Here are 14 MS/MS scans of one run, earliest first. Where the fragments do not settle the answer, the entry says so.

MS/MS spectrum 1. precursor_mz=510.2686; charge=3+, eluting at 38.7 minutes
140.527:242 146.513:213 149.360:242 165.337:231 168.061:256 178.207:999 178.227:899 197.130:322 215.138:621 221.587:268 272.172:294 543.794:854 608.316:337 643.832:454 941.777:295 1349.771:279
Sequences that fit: {"EIAEAVKNC(cam)K(gg)PR": "tentative", "EIAEAVK(gg)NC(cam)KPR": "tentative"}
Too few site-determining ions to place the modification firmly.
From protein: Methionine synthase (MTR, Q99707)
Location: 333-344
Ion assignments, taking the likeliest candidate:
ion	m/z
y2 +PR	272.17
y8^2	543.79
y9^2 +E	608.32
y10^2 +A	643.83
a2	215.14

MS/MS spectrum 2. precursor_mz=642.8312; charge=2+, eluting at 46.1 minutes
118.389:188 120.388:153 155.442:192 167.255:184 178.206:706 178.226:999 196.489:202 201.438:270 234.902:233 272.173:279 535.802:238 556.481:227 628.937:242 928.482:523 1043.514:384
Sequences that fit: {"AGLDGDEK(gg)LPR": "good"}
Formula: C53H89N17O20
Theoretical neutral mass: 1283.6470 Da
Matched intensity: 24%
From protein: Killer cell lectin-like receptor subfamily G member 2 (KLRG2, A4D1S0)
Location: 237-247
Order not shown by the fragments: A1-L3, G5-L9, P10-R11
Ion assignments:
ion	m/z
y2 +PR	272.17
y7	928.48
y8 +D	1043.51

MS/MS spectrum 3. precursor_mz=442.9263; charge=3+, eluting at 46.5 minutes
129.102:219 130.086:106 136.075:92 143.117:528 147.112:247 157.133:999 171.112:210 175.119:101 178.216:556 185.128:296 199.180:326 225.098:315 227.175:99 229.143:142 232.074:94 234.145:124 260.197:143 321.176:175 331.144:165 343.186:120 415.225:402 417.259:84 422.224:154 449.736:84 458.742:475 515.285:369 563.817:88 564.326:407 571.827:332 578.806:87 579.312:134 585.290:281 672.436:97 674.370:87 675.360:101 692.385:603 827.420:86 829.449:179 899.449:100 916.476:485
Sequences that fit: {"ALLLSHQFK(gg)R": "firm"}
Formula: C60H99N19O15
Theoretical neutral mass: 1325.7568 Da
Matched intensity: 60%
From protein: Transmembrane protein 201 (TMEM201, Q5SNT2)
Location: 184-193
Order not shown by the fragments: A1-L2
Ion assignments:
ion	m/z
y1 +R	175.12
y2 +K(gg)	417.26
y3 +F	564.33
y4 +Q	692.39
y5 +H	829.45
y5^2	415.23
y6 +S	916.48
y6^2	458.74
y7^2 +L	515.29
y8^2 +L	571.83
b2 +AL	185.13
y4-18	674.37
y4-17	675.36
y6-17	899.45
y6-18^2	449.74
a2	157.13
LL-28 internal	199.18
SH internal	225.10
LL internal	227.18

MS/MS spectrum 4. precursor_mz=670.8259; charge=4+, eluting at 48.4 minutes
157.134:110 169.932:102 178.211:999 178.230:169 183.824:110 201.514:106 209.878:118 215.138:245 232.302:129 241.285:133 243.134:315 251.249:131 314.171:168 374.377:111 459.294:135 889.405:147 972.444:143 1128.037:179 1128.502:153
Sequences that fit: {"LEAIEDDSVK(gg)ETDSSSASAATPSKK": "tentative", "LEAIEDDSVKETDSSSASAATPSK(gg)K": "speculative"}
Too few site-determining ions to place the modification firmly.
Ion assignments, taking the likeliest candidate:
ion	m/z
y4	459.29
b2 +LE	243.13
b3 +A	314.17
b9	972.44
a2	215.14

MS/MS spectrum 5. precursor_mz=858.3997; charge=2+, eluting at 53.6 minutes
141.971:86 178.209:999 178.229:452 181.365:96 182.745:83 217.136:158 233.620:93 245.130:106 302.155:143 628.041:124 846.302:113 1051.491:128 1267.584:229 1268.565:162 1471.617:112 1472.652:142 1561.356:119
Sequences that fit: {"MIGFSETAK(gg)C(cam)QAMK": "fair", "MIGFSETAKC(cam)QAMK(gg)": "speculative"}
Too few site-determining ions to place the modification firmly.
From protein: Vesicle-fusing ATPase (NSF, P46459)
Location: 573-586
Ion assignments, taking the likeliest candidate:
ion	m/z
y8	1051.49
y10 +SE	1267.58
b2 +MI	245.13
b3 +G	302.16
a2	217.14

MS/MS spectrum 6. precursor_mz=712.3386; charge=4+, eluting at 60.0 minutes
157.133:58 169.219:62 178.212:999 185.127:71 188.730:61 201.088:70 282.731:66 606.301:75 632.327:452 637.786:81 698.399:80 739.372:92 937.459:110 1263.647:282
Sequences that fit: {"LAEDAPNFDGPAAEGQPGQK(gg)QSTTFR": "tentative"}
Ion assignments:
ion	m/z
y6	739.37
y10	1263.65
y10^2	632.33
y16^3	606.30
y17^2 +G	937.46
b2 +LA	185.13
a2	157.13
AE internal	201.09

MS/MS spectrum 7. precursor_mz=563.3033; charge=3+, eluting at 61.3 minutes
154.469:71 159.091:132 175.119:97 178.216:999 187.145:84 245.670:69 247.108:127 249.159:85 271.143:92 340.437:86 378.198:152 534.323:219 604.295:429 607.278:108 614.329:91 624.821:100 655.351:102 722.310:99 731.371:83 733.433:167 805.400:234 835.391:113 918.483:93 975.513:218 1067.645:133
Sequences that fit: {"KLGEWVGLC(cam)K(gg)IDR": "good"}
Formula: C74H122N22O21S
Theoretical neutral mass: 1686.8876 Da
Matched intensity: 21%
From protein: Small ribosomal subunit protein eS12 (RPS12, P25398)
Location: 84-96
Order not shown by the fragments: K1-W5, C9-D12
Ion assignments:
ion	m/z
y1 +R	175.12
y5	805.40
y6 +L	918.48
y7 +G	975.51
b5	614.33
imm(W)	159.09

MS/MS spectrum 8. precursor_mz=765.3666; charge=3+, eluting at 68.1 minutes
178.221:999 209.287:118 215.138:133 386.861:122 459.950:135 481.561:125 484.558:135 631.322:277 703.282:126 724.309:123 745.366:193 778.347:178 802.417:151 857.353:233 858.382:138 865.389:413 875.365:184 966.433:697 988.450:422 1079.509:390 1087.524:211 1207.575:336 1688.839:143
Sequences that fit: {"K(gg)AC(cam)NDATLVQITSNMDSVGR": "good"}
Formula: C91H156N30O35S2
Theoretical neutral mass: 2293.0791 Da
Matched intensity: 58%
From protein: Guanine nucleotide-binding protein subunit beta-4 (GNB4, Q9HAV0)
Location: 23-42
Order not shown by the fragments: K1-D5, A6-T7, N14-R20
Ion assignments:
ion	m/z
y7	778.35
y8 +S	865.39
y9 +T	966.43
y10 +I	1079.51
y11 +Q	1207.58
b5	703.28
b7 +AT	875.37
b8 +L	988.45
b9 +V	1087.52
y16-18	1688.84
b7-18	857.35
TL internal	215.14

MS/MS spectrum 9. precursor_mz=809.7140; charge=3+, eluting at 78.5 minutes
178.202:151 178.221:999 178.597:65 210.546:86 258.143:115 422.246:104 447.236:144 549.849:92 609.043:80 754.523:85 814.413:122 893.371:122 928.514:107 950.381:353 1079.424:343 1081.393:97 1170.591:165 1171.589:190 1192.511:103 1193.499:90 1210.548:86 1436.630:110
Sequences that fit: {"ISTFK(gg)NWPFLEGC(cam)AC(cam)TPER": "good"}
Formula: C107H159N29O32S2
Theoretical neutral mass: 2426.1147 Da
Matched intensity: 24%
From protein: Baculoviral IAP repeat-containing protein 5 (BIRC5, O15392)
Location: 19-37
Order not shown by the fragments: I1-W7, P8-F9, G12-R19
Ion assignments:
ion	m/z
y8	950.38
y9 +E	1079.42
y10 +L	1192.51
y12 +PF	1436.63

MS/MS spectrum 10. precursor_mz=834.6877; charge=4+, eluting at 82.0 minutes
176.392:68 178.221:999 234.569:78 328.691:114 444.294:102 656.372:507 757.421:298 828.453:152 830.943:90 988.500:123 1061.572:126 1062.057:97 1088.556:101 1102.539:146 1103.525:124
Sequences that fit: {"ALTEELHQK(gg)VSEEAKSILLNC(cam)ATPDAVVR": "speculative", "ALTEELHQKVSEEAK(gg)SILLNC(cam)ATPDAVVR": "speculative"}
Too few site-determining ions to place the modification firmly.
Ion assignments, taking the likeliest candidate:
ion	m/z
y4	444.29
y6 +PD	656.37
y6^2	328.69
y7 +T	757.42
y8 +A	828.45
y9 +C(cam)	988.50
y10 +N	1102.54

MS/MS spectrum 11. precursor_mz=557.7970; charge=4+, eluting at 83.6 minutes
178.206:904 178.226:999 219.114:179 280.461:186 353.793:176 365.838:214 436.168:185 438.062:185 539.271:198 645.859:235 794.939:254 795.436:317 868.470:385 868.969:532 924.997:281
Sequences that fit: {"MTFLFANLK(gg)DRDFLVQR": "good"}
Formula: C101H158N28O27S
Theoretical neutral mass: 2227.1572 Da
Matched intensity: 38%
Order not shown by the fragments: M1-F3, A6-L8, K9-R17
Ion assignments:
ion	m/z
y9^2	645.86
y12^2 +ANL	794.94
y13^2 +F	868.47
y14^2 +L	925.00
y12^2 M+1	795.44
y13^2 M+1	868.97

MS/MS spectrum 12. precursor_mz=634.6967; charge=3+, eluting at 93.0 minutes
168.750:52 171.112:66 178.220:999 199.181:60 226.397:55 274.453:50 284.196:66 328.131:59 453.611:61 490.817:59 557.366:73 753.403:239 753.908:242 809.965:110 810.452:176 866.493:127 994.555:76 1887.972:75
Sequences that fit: {"GLLINFIHHNWPSLLK": "good"}
Formula: C92H140N24O20
Theoretical neutral mass: 1901.0676 Da
Matched intensity: 34%
Order not shown by the fragments: G1-L2, N5-H8, H9-W11, P12-K16
Ion assignments:
ion	m/z
y5	557.37
y8 +HNW	994.56
y12^2	753.40
y14^2 +LI	866.49
b2 +GL	171.11
b3 +L	284.20
y12^2 M+1	753.91

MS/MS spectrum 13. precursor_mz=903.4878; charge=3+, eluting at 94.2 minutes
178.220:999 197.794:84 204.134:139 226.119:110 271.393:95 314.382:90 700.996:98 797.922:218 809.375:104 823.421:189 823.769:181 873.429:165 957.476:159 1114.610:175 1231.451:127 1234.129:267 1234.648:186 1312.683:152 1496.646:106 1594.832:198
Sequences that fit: {"LKPQYLEELPGQLK(gg)QFSMFLGK": "tentative"}
Ion assignments:
ion	m/z
y2 +GK	204.13
y8	957.48
y10 +LK(gg)	1312.68
y13 +PGQ	1594.83
y13^2	797.92
y20^2	1234.13
b9	1114.61

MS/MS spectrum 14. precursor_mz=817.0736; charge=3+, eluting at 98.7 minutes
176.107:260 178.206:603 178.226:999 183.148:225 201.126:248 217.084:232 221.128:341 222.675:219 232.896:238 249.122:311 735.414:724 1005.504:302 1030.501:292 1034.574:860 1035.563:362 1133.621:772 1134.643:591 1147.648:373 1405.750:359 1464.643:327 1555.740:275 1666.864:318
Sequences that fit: {"FTDEYQLFEELGK(gg)GAFSVVR": "good"}
Formula: C112H165N27O35
Theoretical neutral mass: 2448.1961 Da
Matched intensity: 32%
From protein: Calcium/calmodulin-dependent protein kinase type II subunit delta (CAMK2D, Q13557)
Location: 10-29
Order not shown by the fragments: F1-T2, D3-F8, G12-K13, G14-R20
Ion assignments:
ion	m/z
y7	735.41
y9 +GK(gg)	1034.57
y10 +L	1147.65
y12 +EE	1405.75
b2 +FT	249.12
a2	221.13

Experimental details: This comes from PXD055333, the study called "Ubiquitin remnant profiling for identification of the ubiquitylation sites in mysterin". Sample organism: Homo sapiens. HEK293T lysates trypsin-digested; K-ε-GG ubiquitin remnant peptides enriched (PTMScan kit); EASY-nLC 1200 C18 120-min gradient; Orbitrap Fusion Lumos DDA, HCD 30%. Sample conditions: strain: HEK293T; material: cells; genotype: mysterin RING finger and RZ finger mutant (H4014N/H4509A) overexpression; extract: K-ε-GG ubiquitin remnant peptide enrichment. The peptides result from digestion with trypsin. Fragmentation was carried out by HCD, with Orbitrap Fusion Lumos as the instrument.